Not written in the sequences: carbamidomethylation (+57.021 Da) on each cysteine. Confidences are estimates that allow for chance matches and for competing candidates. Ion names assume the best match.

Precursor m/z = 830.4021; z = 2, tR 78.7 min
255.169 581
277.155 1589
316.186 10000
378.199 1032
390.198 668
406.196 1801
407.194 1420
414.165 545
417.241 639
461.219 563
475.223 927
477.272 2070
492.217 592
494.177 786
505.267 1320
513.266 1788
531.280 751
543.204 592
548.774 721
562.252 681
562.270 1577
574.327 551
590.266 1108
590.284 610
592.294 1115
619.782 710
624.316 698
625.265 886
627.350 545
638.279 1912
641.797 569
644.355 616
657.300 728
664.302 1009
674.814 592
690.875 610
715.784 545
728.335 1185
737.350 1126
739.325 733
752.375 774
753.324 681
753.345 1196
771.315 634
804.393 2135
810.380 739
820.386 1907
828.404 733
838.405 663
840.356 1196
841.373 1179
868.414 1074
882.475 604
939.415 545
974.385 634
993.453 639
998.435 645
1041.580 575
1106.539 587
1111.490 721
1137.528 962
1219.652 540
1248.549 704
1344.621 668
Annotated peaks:
y3	316.186
y8	804.393
a4	477.272
b3	406.196
y6-H2O	513.266
b2	277.155
b4	505.267
b6-H2O	737.350
b5	592.294
a3	378.199
y11-H2O	1137.528
y6	531.280
b12	1344.621
b7-H2O	838.405
b8-H2O	998.435
y4	417.241
y7	644.355
Call: YLEVSYTCLGGTPTV (0.99)
PTMs: only the fixed ones
Chemical formula: C74H114N16O25S
Calculated mass: 1658.7862 Da
Precursor error: +2.1 ppm
Explained intensity: 43%
Cleavages seen: 9 of 14
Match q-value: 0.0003
From protein: L-rhamnose-binding lectin CSL1 (LOC115198061, A0A673WHY4)
Protein positions: 314-328

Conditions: Proteins were cut into peptides with trypsin. What were the spectra measured on? timsTOF Pro.